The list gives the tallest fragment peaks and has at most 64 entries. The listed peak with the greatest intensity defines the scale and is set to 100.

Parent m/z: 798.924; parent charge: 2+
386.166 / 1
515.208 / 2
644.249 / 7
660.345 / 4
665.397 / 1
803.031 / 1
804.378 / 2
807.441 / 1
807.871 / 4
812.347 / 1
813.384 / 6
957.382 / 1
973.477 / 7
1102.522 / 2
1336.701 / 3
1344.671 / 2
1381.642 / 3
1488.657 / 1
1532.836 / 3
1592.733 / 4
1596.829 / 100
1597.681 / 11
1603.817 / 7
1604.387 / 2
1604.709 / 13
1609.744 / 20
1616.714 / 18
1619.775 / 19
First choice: KM(ox)DAAGTLQPNPPLK (confidence 60%); or other (confidence 40%)
Precursor neutral mass: 1595.833 Da
Annotated peaks: 665.397 y(6), 804.378 b(8)

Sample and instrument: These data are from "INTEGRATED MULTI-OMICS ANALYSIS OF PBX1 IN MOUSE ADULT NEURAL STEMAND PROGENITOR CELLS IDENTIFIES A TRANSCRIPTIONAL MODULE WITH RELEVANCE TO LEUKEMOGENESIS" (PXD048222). Organism(s): Mus musculus. Proteins were digested with trypsin. Measured on timsTOF Pro 2. Fragments with a clear isotope pattern were recalculated as singly charged ions.